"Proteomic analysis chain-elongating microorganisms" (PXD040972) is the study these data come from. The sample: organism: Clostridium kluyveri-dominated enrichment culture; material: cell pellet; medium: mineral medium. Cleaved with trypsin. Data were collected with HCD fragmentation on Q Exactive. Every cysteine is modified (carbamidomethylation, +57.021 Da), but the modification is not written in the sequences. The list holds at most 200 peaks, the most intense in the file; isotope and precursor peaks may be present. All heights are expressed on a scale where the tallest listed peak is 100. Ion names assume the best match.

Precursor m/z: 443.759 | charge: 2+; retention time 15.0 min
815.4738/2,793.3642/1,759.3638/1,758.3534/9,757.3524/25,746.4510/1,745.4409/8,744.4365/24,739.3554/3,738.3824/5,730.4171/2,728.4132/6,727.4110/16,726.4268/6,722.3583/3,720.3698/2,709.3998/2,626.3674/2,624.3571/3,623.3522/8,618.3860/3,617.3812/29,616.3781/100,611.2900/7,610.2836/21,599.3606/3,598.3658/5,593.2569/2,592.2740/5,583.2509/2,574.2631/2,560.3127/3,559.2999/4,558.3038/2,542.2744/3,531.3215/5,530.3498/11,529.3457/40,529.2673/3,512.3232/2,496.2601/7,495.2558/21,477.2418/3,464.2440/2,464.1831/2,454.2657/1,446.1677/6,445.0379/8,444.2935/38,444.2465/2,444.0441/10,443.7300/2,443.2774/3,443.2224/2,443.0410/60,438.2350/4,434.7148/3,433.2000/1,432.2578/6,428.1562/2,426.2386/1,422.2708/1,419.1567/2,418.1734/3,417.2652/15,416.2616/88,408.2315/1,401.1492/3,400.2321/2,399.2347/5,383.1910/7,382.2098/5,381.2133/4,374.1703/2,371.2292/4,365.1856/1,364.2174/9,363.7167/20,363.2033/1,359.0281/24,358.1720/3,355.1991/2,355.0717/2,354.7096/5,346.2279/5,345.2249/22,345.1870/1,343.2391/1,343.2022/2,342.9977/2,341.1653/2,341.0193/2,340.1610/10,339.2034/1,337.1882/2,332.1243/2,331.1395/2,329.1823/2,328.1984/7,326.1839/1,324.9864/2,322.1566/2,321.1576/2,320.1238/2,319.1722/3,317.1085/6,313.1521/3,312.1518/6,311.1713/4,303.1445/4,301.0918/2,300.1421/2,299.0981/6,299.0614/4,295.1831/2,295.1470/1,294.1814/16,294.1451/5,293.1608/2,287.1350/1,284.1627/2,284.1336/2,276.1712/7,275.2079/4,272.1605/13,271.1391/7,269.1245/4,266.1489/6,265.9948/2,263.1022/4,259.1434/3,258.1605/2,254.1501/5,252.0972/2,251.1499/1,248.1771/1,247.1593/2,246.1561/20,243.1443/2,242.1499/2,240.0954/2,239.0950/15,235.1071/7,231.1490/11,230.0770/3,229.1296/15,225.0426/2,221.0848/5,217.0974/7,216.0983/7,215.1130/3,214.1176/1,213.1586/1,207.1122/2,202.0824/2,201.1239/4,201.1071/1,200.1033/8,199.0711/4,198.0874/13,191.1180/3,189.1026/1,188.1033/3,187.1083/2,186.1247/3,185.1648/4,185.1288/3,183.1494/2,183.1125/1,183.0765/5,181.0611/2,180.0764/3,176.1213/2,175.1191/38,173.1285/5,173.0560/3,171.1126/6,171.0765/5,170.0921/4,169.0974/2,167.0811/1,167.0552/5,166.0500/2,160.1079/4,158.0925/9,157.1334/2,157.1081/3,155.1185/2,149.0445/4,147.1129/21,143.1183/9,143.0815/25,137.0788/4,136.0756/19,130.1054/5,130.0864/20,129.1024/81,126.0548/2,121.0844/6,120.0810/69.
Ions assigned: y1+ 175.1191, y2+ 246.1561, y3+ 345.2249, y4+ 416.2616, y5+ 529.3457, y6+ 616.3781, y7+ 744.4365, y8+ 815.4738, b2+ 143.0815, b3+ 271.1391, b4+ 358.1720, y1-H2O+ 157.1081, y1-NH3+ 158.0925, y2-NH3+ 229.1296, y3-NH3+ 328.1984, y4-NH3+ 399.2347, y5-NH3+ 512.3232, y6-H2O+ 598.3658, y7-H2O+ 726.4268, y7-NH3+ 727.4110, y7-H2O++ 363.7167, b4-H2O+ 340.1610, b7-H2O+ 623.3522, a3+ 243.1443, int. AV-CO 143.1183, int. IA-CO 157.1334, int. AV 171.1126, int. SI-CO 173.1285, int. SI-H2O 183.1125, int. IA 185.1288, int. QS-CO 188.1033, int. QS-H2O 198.0874, int. AQ 200.1033, int. SI 201.1239, int. QS 216.0983, int. AVA 242.1499, int. SIA-H2O 254.1501, int. AQS-H2O 269.1245, int. SIA 272.1605, int. AQS 287.1350, int. QSI-H2O 311.1713, int. QSI 329.1823, int. SIAV 371.2292, y1+ M+1 176.1213, int. AQ M+1 201.1071, y2+ M+1 247.1593, b4-H2O+ M+1 341.1653, y3+ M+1 346.2279, y7-H2O++ M+1 364.2174, y4+ M+1 417.2652, y5+ M+1 530.3498, y6+ M+1 617.3812, y6+ M+2 618.3860, b7-H2O+ M+1 624.3571, y7-NH3+ M+1 728.4132, y7+ M+1 745.4409, y7+ M+2 746.4510
Peptide: AAQSIAVAR
Chance of being right: 99%
Not ruled out: none
PTMs: none
Molecular formula: C37H67N13O12
Monoisotopic mass: 885.5032 Da
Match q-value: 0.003
Neutral mass: 885.503 Da
Peptide ends: one end was not made by the enzyme